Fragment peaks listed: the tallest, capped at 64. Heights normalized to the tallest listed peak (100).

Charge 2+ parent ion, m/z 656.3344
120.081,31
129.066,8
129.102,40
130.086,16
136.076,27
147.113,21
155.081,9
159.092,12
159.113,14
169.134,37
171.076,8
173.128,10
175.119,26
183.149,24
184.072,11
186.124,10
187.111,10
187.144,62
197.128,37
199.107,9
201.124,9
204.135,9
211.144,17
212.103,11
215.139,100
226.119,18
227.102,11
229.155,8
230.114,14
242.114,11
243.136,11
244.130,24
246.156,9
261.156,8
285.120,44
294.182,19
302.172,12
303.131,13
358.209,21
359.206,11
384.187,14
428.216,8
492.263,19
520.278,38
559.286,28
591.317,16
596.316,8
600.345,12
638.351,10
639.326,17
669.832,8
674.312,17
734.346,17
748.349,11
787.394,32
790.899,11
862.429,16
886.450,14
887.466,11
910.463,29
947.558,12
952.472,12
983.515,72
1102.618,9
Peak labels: imm. F (120.081), y1-H2O (129.102), y1-NH3 (130.086), imm. Y (136.076), y1 (147.113), b2-H2O (184.072), b3-H2O (285.120), y2 (294.182), b3 (303.131), b4-H2O (384.187), y4 (520.278), y5 (591.317), y8 (910.463)
Proposed peptides:
- (carb)-SATVGYVAPEFK - 90%
Mods: carbamylation on the N-terminus; Formula: C60H90N14O19; Monoisotopic mass: 1310.6507 Da; Precursor error: +2.7 ppm; Matched intensity: 26%; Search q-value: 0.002; Precursor neutral mass: 1310.654 Da; Order not shown by the fragments: S1-T3, G5-V7, P9-E10

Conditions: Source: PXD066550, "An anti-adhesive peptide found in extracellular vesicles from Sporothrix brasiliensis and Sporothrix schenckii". Sample organism: Sporothrix sp. The digest was prepared with trypsin. Acquired on Orbitrap Exploris 480 with HCD.